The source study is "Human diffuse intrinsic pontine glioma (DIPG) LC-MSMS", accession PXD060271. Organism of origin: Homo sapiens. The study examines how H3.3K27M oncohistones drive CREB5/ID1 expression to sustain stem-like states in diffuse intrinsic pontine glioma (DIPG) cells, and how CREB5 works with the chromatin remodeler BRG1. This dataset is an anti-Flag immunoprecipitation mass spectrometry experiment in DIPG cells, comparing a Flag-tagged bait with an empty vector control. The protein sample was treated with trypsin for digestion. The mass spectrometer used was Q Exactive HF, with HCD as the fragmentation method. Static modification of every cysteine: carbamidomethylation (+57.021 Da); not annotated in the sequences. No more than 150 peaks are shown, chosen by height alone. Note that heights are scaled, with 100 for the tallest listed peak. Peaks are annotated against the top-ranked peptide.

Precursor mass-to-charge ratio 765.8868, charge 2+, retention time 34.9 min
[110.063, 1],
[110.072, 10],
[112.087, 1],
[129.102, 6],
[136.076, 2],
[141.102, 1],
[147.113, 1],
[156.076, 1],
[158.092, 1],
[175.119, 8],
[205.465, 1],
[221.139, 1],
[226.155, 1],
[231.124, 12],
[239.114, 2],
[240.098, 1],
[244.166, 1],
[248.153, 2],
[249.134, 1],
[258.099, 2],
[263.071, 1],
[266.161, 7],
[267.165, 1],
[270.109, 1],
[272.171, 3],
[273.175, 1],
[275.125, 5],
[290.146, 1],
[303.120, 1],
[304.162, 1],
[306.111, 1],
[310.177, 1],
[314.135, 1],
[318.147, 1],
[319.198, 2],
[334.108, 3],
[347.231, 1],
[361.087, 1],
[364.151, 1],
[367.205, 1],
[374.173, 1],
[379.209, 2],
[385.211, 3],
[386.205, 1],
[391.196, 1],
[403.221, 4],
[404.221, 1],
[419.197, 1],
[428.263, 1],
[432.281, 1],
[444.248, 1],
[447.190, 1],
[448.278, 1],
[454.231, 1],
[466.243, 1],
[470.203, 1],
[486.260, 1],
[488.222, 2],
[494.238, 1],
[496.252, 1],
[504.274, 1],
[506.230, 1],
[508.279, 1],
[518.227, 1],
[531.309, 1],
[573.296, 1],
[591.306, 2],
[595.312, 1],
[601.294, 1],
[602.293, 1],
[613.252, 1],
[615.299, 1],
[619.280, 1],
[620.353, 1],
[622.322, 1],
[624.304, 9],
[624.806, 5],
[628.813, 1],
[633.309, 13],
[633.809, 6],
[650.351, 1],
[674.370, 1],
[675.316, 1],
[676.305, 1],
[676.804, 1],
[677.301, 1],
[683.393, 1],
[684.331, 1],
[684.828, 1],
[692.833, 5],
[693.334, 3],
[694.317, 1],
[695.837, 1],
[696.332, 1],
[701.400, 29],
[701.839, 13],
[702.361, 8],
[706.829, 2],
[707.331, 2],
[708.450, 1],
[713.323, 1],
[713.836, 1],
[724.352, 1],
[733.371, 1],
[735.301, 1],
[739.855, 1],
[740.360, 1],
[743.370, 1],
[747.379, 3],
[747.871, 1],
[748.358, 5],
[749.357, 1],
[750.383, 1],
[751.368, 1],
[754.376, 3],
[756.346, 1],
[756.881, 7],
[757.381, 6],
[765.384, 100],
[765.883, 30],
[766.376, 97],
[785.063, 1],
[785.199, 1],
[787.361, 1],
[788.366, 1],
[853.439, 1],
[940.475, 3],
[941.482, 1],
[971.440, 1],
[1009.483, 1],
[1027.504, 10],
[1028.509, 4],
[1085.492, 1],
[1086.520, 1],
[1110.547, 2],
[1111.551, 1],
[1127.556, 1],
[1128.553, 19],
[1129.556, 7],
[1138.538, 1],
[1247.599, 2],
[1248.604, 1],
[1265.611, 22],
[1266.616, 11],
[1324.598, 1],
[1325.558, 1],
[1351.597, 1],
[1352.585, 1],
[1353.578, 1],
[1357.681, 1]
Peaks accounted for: y1 +R (175.119), y2 +E (304.162), y3 +S (391.196), y6 +YSI (754.376), y7 +V (853.439), y10 +TSS (1128.553), y11 +H (1265.611), y11^2 (633.309), y12^2 +H (701.839), b2 +KH (266.161), b3 +H (403.221), b4 +T (504.274), b5 +S (591.306), b8 +SVY (940.475), b9 +S (1027.504), y1-NH3 (158.092), y3-NH3 (374.173), y10-H2O (1110.547), y11-H2O (1247.599), y11-H2O^2 (624.304), y12-H2O^2 (692.833), b2-H2O (248.153), b2-NH3 (249.134), b3-H2O (385.211), b4-H2O (486.260), b5-H2O (573.296), b9-H2O (1009.483), prec-H2O^2 (756.881), prec^2 (765.883), int(HT) (239.114), int(HH) (275.125), immonium H (110.072), immonium R-NH3 (112.087), immonium Y (136.076), b2 iso1 (267.165), b3 iso1 (404.221), y11-H2O^2 iso1 (624.806), y11^2 iso1 (633.809), y12-H2O^2 iso1 (693.334), prec-H2O^2 iso1 (757.381), b8 iso1 (941.482), b9 iso1 (1028.509), y10-H2O iso1 (1111.551), y10 iso1 (1129.556), y11-H2O iso1 (1248.604), y11 iso1 (1266.616)
Peptide: KHHTSSVYSISER - 99%
PTMs: none
Calculated mass: 1529.7587 Da
Explained intensity: 41%
Bonds covered: 12 of 12
Organism: Homo sapiens
Measured neutral mass: 1529.759 Da
Order taken from the database: none